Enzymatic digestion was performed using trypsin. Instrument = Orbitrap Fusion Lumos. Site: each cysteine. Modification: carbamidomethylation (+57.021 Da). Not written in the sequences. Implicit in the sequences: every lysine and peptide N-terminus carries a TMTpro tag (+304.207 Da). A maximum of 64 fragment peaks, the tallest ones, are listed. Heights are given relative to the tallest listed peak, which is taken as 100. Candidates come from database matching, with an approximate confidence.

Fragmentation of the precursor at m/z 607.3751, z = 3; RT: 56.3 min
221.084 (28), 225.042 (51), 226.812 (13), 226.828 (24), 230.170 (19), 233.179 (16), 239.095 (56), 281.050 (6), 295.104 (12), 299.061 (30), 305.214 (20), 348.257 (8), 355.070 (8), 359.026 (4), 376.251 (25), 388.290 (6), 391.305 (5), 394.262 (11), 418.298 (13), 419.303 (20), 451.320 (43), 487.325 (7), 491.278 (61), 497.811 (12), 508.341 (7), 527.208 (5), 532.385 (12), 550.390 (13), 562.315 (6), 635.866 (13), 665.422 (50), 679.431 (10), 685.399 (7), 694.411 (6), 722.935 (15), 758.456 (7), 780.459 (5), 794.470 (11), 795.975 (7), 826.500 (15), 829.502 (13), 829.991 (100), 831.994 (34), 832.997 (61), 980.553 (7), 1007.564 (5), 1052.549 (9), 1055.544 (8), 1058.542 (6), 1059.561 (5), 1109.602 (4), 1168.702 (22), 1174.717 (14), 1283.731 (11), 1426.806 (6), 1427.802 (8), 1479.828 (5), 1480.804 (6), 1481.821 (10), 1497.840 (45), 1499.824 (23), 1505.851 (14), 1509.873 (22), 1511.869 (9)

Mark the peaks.
y1+ +K: 451.320
y2+ +V: 550.390
y3+ +E: 679.431
y4+ +F: 826.500
y6++ +AK: 665.422
y7++ +N[+0.9840]: 722.935
b1+ +A: 376.251
b2+ +N[+0.9840]: 491.278
b3+ +A: 562.315
b4++ +K: 497.811
b6++ +FE: 635.866
b7++ +V: 685.399
a1+: 348.257
internal AKFE: 780.459
tag ion: 305.214

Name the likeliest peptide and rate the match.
{"AN[+0.9840]AKFEVK": "99%"}

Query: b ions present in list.
b1, b2, b3, b4, b6 and b7.

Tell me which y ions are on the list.
y1, y2, y3, y4, y6 and y7.